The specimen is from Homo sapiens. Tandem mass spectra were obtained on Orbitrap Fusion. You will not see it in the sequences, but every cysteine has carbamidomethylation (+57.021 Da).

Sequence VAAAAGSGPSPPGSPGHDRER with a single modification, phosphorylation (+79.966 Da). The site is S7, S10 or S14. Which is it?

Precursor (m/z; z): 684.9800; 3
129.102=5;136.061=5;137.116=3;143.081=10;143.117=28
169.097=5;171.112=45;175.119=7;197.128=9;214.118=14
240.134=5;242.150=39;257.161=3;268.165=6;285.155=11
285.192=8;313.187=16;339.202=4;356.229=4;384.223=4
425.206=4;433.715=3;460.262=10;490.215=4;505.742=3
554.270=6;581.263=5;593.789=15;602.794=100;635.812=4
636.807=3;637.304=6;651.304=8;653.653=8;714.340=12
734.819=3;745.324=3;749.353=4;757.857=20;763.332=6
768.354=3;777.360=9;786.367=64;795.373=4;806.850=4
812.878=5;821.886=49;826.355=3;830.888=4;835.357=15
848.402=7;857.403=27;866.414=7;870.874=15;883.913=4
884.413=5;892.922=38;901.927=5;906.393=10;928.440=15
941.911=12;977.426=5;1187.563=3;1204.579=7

The peptide is VAAAAGSGPS[Phospho]PPGSPGHDRER, with the modification on S10. When tested against y13 2+ at 734.819 and y14 2+ at 763.332, the placement at S10 holds and the placement at S7 does not. y10 2+ at 554.270, y11 2+ at 602.794 and y11 at 1204.579 will fit S10 but will not fit S14.

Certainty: 0.99
Assigned peaks: y11 2+ = 602.794 | y16-H3PO4 2+ = 786.367 | y17-H3PO4 2+ = 821.886 | b2 = 171.112 | b3 = 242.150 | y19-H3PO4 2+ = 892.922 | a2 = 143.117 | y18-H3PO4 2+ = 857.403 | y15-H3PO4 2+ = 757.857 | b4 = 313.187 | y20-H3PO4 2+ = 928.440 | y16 2+ = 835.357 | y17 2+ = 870.874 | y11-H2O 2+ = 593.789 | int. AAA = 214.118 | y14-H3PO4 2+ = 714.340 | y19 2+ = 941.911 | int. AAAA = 285.155 | y3 = 460.262 | y18 2+ = 906.393 | int. AA = 143.081 | a4 = 285.192 | y1 = 175.119 | y7 = 866.414 | y11 = 1204.579 | y10 2+ = 554.270 | y12-H3PO4 2+ = 637.304 | y14 2+ = 763.332 | y20 2+ = 977.426 | a5 = 356.229 | y15 2+ = 806.850 | b5 = 384.223 | y9 2+ = 505.742 | y7 2+ = 433.715 | y11-NH3 = 1187.563 | y13 2+ = 734.819 | y16-H2O 2+ = 826.355